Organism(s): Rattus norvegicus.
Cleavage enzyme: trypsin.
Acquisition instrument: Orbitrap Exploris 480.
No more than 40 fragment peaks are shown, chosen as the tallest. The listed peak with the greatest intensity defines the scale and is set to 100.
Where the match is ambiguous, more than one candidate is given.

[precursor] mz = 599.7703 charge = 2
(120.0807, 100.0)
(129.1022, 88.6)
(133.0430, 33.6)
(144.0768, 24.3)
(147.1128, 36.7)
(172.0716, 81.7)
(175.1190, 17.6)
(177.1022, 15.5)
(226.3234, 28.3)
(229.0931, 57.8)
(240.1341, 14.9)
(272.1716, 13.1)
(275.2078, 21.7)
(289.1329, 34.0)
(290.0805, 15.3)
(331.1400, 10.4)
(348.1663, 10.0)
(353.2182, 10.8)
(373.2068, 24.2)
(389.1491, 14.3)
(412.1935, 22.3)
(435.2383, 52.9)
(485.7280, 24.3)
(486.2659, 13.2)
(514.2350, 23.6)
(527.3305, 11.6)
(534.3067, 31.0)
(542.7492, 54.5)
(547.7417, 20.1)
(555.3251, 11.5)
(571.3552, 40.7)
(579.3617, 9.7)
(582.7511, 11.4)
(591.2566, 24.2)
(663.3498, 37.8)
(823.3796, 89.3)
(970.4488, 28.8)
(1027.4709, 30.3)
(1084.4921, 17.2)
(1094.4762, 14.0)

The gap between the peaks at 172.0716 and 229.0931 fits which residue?
The match is glycine (G): gap 57.0215, residue mass 57.0215.

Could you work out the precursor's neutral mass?
1197.526 Da [(m/z − 1.00728) × 2].

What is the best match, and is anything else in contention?
NGGFC[+57.0215]EVC[+57.0215]KK
Assignment confidence: 99%

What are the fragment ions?
147.1128,y_1+
275.2078,y_2+
435.2383,y_3+
534.3067,y_4+
663.3498,y_5+
823.3796,y_6+
412.1935,y_6++
970.4488,y_7+
485.7280,y_7++
1027.4709,y_8+
514.2350,y_8++
1084.4921,y_9+
542.7492,y_9++
172.0716,b_2+
229.0931,b_3+
129.1022,y_1-H2O+
144.0768,a_2+
591.2566,p-NH3++
289.1329,int C[+57.0215]K
290.0805,int C[+57.0215]E
389.1491,int C[+57.0215]EV
120.0807,F immonium
133.0430,C(cam) immonium

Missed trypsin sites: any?
Uncut after K9; total 1.

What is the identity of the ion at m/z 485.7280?
Identity of m/z 485.7280: y_7++ - the last 7 residues (FCEVCKK), charge 2+.

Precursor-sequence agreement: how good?
The mass error is -0.8 ppm, as the calculated m/z is 599.7708.

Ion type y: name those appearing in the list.
y1, y2, y3, y4, y5, y6, y7, y8 and y9.